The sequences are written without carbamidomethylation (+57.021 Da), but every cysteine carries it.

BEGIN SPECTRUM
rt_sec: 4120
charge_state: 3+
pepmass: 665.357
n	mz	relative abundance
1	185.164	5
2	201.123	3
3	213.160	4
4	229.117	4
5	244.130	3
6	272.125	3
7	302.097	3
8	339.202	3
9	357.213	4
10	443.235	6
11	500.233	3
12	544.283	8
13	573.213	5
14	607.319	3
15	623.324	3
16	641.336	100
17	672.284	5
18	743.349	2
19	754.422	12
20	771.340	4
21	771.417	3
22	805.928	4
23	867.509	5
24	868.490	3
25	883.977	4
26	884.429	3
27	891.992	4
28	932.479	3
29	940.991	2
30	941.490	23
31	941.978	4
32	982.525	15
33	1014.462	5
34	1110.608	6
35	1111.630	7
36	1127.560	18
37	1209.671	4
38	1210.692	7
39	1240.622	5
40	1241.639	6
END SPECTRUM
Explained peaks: y5 = 443.235, y6 +T = 544.283, y7 +P = 641.336, y8 +I = 754.422, y9 +I = 867.509, y10 +D = 982.525, y11 +K = 1110.608, y12 +V = 1209.671, y19++ = 940.991, b2 +IN[Deamidated] = 229.117, b5 +GVD = 500.233, b9 = 884.429, b11 +KD = 1127.560, b12 +I = 1240.622, y7-H2O = 623.324, y19-NH3++ = 932.479, a2 = 201.123, int(KD) = 244.130, int(N[Deamidated]GV) = 272.125, int(DAD) = 302.097, int(KDI) = 357.213
Putative peptide: IN[Deamidated]GVDADVVKDIIPTGPGGR [0.90]
Modified residues: deamidation on N2
Formula: C86H144N24O30
Theoretical neutral mass: 1993.0480 Da
Intensity explained: 68%
Protein: Uncharacterized protein (SMACR_00137, A0A8S8ZMI0)
Protein's organism: Sordaria macrospora
Order taken from the database: G3-D5, A6-V8, G16-R20

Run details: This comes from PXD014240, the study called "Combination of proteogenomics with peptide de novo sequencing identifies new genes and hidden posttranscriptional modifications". organism=Sordaria macrospora. Conditions of this sample: strain: R19027 (wild type); genotype: wild type; genome: PRJNA391581; material: mycelium; time: 7 days; medium: BMM liquid medium; method: trypsin digestion, pH 8. Protease used: trypsin.